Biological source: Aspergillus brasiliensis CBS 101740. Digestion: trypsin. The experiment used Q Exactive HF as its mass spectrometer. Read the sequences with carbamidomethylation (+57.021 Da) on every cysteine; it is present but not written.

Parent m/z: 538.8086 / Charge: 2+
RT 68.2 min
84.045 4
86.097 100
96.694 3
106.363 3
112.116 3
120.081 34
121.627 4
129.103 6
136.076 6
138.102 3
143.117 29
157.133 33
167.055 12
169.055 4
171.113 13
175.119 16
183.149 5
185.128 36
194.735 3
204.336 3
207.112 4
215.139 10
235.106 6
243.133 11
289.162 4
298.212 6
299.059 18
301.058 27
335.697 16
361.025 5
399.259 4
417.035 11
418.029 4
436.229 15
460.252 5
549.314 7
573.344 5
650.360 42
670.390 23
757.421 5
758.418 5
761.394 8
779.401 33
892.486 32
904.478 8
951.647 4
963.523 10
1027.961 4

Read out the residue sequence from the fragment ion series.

A neutral mass of 1075.603 Da follows from the precursor at m/z 538.8086 with charge 2+.

y series (read from the C-terminus; start 19.018, water plus a proton):
y1 175.119: +156.101 = R
y2 289.162: +114.043 = N
y3 436.229: +147.067 = F
y4 549.314: +113.085 = L/I
y5 650.360: +101.046 = T
y6 779.401: +129.041 = E
y7 892.486: +113.085 = L/I
y8 963.523: +71.037 = A
The whole peptide (MH+) lies 113.09 above the last y ion, matching L/I

Start at 1.007 (a proton) and follow the b series from the N-terminus:
b2 185.128: +184.121 = tentatively A + L/I, order unknown
b3 298.212: +113.084 = L/I

LALETLFNR matches; calculated mass 1075.603 Da. These steps cannot tell L from I.

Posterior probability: 99%
Fragment matches: immonium E-H2O (84.05), immonium L/I (86.10), immonium F (120.08), a2+ (157.13), y1+ (175.12), b2+ (185.13), int. TL (215.14), int. LE (243.13), y2+ (289.16), b3+ (298.21), y3+ (436.23), y4+ (549.31), y5+ (650.36), y6-H2O+ (761.39), y6+ (779.40), y7+ (892.49), y8+ (963.52)